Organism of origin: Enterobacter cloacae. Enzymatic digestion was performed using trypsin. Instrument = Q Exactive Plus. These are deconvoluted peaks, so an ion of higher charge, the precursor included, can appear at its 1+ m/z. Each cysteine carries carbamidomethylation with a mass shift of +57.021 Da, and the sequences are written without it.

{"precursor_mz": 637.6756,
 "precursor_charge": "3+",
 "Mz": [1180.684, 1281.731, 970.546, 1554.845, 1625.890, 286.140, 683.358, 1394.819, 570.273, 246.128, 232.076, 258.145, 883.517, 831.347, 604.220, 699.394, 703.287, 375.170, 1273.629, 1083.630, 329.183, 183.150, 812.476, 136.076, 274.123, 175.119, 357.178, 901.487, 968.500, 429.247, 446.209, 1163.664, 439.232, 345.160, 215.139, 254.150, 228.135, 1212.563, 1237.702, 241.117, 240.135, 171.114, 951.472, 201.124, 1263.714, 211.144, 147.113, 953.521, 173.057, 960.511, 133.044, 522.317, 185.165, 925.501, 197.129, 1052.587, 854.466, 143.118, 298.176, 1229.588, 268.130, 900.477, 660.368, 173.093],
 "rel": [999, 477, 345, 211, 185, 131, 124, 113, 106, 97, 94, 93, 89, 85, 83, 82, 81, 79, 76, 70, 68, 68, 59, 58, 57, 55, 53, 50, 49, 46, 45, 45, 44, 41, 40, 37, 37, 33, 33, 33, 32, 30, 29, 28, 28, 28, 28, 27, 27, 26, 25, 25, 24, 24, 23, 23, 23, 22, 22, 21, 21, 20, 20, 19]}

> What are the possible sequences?
N[+0.9840]GLACITPISALNRPGQK
Confidence: probable, 90%

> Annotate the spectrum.
y11 (1180.684) | y12 (1281.731) | y9 (970.546) | y14 (1554.845) | y15 (1625.890) | b3 (286.140) | y13 (1394.819) | int CI-CO (246.128) | int AC (232.076) | a3 (258.145) | y8 (883.517) | y6 (699.394) | int CIT (375.170) | y10 (1083.630) | a4 (329.183) | int PI-CO (183.150) | y7 (812.476) | int CI (274.123) | b4 (357.178) | y4 (429.247) | int ACIT (446.209) | y11-NH3 (1163.664) | int LAC (345.160) | int IT (215.139) | int LN (228.135) | int GL (171.114) | int IS (201.124) | y12-H2O (1263.714) | int PI (211.144) | y1 (147.113) | y9-NH3 (953.521) | b2 (173.057) | immonium C(cam) (133.044) | int IT-H2O (197.129) | int GL-CO (143.118) | int PIS (298.176) | b3-H2O (268.130)